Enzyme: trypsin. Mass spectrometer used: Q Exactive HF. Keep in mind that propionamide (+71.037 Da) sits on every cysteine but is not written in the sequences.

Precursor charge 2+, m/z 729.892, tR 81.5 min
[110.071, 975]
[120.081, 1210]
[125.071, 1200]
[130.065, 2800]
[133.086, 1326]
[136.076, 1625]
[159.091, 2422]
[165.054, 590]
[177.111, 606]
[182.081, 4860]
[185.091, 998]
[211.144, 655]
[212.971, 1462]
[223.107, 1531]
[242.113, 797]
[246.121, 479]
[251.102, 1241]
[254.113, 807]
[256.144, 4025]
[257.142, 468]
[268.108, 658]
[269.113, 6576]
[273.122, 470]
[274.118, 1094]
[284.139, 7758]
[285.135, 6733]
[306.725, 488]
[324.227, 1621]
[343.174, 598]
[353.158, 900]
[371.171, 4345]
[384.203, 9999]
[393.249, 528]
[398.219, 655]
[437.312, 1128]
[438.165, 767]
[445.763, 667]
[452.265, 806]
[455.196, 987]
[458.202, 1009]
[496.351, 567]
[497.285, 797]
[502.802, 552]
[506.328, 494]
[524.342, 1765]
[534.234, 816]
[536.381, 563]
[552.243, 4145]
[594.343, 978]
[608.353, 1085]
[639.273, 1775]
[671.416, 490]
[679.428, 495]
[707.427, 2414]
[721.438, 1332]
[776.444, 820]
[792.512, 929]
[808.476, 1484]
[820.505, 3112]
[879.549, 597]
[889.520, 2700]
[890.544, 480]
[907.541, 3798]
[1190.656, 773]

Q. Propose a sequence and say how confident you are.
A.
1. FHVPLLLSPWSY | 0.99

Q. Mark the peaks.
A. 182.081 [y1], 269.113 [y2], 455.196 [y3], 552.243 [y4], 639.273 [y5], 285.135 [b2], 384.203 [b3], 594.343 [b5], 707.427 [b6], 820.505 [b7], 907.541 [b8], 502.802 [b9(2+)], 1190.656 [b10], 251.102 [y2-H2O], 534.234 [y4-H2O], 889.520 [b8-H2O], 257.142 [a2], 679.428 [a6], 792.512 [a7], 879.549 [a8], 185.091 [int. SP], 211.144 [int. PL], 246.121 [int. WS-CO], 256.144 [int. PW-CO], 274.118 [int. WS], 284.139 [int. PW], 324.227 [int. PLL], 353.158 [int. SPW-H2O], 371.171 [int. SPW], 437.312 [int. PLLL], 458.202 [int. SPWS], 524.342 [int. PLLLS], 110.071 [imm(H)], 120.081 [imm(F)], 136.076 [imm(Y)], 159.091 [imm(W)]

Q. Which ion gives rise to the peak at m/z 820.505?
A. mz=820.505; ion=b7; description=the first 7 residues (FHVPLLL), charge 1+

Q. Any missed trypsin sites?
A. Missed sites: 0.

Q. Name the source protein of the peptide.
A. 5-hydroxyisourate hydrolase (URAH, A0A3Q1MKT2), residues 270 to 281.

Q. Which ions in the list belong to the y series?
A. y1, y2, y3, y4 and y5.